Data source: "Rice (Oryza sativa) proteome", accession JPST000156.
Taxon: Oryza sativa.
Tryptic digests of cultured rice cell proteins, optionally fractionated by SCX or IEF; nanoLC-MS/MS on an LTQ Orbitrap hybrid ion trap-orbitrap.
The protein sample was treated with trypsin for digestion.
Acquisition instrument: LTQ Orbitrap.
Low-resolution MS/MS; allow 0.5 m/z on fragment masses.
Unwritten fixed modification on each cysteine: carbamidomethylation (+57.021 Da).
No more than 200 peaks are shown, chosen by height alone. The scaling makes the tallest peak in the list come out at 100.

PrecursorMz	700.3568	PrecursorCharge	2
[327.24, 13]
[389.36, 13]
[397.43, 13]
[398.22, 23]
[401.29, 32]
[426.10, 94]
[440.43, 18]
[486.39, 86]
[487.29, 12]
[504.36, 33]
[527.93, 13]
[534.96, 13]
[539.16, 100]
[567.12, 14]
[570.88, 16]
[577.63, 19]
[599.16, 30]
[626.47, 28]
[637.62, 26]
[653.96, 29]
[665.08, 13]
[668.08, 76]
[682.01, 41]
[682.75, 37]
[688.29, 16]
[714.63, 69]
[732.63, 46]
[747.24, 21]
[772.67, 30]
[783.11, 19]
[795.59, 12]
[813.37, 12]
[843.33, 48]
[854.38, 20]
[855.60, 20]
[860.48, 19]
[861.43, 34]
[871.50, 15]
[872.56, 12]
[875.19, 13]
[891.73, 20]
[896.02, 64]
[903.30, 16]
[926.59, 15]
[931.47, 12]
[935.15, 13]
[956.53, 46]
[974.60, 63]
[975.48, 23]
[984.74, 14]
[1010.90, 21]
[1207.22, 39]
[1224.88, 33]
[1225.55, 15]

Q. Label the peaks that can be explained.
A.
389.36 y3
504.36 y4
732.63 y6
861.43 y7
974.60 y8
426.10 b4
539.16 b5
668.08 b6
783.11 b7
1225.55 b11
398.22 a4
975.48 y8 13C

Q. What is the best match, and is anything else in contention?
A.
1. (-17.03)-QSNILEDLDTLR (0.99)

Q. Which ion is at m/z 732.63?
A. m/z 732.63 is assigned as y6, that is, the last 6 residues (DLDTLR), charge 1+.

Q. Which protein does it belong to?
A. Coatomer subunit delta-1 (Os05g0310800, Q0DJA0), residues 73 to 84 (other genes whose proteins hold it: 4).

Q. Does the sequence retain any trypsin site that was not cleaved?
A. Missed cleavages: none.

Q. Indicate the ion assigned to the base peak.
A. The peak at m/z 539.16 is b5: the first 5 residues (QSNIL), charge 1+.